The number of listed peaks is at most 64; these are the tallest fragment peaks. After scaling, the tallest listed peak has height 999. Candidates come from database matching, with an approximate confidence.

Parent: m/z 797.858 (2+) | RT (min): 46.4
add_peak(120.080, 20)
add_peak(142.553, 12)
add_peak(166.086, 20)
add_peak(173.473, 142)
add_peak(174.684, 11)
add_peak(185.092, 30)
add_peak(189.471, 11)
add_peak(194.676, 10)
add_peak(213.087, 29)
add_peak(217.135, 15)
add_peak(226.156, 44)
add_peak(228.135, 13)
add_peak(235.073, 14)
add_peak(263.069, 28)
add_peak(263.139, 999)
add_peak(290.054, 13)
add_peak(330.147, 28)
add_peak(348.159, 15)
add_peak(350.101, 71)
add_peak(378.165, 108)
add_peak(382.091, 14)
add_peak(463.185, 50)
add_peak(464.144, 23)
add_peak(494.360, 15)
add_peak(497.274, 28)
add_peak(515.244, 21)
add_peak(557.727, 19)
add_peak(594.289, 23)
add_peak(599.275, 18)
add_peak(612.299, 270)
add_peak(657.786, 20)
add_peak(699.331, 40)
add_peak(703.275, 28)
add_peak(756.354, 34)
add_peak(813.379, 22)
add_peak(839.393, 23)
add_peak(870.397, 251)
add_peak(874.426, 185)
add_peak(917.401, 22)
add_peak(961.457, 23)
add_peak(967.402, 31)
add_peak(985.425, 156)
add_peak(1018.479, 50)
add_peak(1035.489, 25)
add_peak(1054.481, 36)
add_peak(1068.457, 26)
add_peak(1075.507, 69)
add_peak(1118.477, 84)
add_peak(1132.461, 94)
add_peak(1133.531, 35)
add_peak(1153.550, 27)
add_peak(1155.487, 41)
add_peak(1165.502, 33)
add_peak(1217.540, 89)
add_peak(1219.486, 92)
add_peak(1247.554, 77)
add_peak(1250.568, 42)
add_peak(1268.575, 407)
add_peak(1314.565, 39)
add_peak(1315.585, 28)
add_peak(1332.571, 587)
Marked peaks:
y1: 166.09
y2: 263.14
y3: 378.17
y8: 874.43
y9: 961.46
y10: 1018.48
y11: 1075.51
y13: 1247.55
b3: 348.16
b4: 463.19
b12: 1118.48
b13: 1217.54
b14: 1332.57
b3-H2O: 330.15
b8-H2O: 703.28
b12-CH4SO: 1054.48
b13-CH4SO: 1153.55
b14-CH4SO: 1268.58
b14-H2O: 1314.57
b14-H2O^2: 657.79
int(SP): 185.09
int(DP): 213.09
int(PK): 226.16
int(SM[Oxidation]): 235.07
int(M[Oxidation]D): 263.07
int(SM[Oxidation]D): 350.10
int(PKGDV): 497.27
int(PKGDVD): 612.30
immonium F: 120.08
Possible sequences: {"LSM[Oxidation]DGGGSPKGDVDPF": 0.99}
Modified residues: oxidation on M3
Share of listed intensity explained: 72%
Protein: Sodium/potassium-transporting ATPase subunit gamma (FXYD2, P54710)
Location: 4-19
Organism: Homo sapiens
Observed mass: 1593.701 Da

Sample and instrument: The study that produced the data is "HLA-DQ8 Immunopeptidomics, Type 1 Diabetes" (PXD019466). Sample organism: Homo sapiens. Conditions of this sample: material: B lymphoblastoid cells (EBV-transformed), HLA-DQ8 immunopurified peptides; extract: anti-HLA-DQ immunoaffinity, acid elution. Was there a digestion step? No, the peptides were measured without protease treatment. Instrument = Orbitrap Fusion.